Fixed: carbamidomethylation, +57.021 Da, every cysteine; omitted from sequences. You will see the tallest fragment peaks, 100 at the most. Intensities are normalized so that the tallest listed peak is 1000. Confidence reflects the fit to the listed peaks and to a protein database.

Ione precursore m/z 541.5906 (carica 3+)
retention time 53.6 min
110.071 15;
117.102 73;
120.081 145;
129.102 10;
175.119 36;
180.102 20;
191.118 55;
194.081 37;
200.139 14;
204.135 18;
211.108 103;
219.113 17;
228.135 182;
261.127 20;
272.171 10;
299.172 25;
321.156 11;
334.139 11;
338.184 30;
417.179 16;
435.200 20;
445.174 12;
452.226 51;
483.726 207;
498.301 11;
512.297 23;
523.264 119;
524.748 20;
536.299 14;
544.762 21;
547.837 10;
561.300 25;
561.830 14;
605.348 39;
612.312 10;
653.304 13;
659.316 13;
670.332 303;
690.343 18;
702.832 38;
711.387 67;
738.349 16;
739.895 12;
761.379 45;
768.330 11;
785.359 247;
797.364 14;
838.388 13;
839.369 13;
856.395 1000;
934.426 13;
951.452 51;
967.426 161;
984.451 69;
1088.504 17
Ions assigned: 175.119 [y1] | 561.300 [y5] | 690.343 [y6] | 761.379 [y7] | 951.452 [y8] | 1088.504 [y9] | 544.762 [y9 2+] | 659.316 [y12 2+] | 702.832 [y13 2+] | 738.349 [y14 2+] | 219.113 [b2] | 934.426 [y8-NH3] | 191.118 [a2] | 110.071 [imm(H)] | 120.081 [imm(F)]
Interpretation: FASGATHW[+3.9949]AEGETVR
Conf.: 40%
Observed mass: 1621.750 Da

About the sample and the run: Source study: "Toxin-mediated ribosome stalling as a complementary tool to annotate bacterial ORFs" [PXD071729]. Sample origin: Mycobacterium tuberculosis H37Rv. The digestion used trypsin. Data acquired on Orbitrap Eclipse.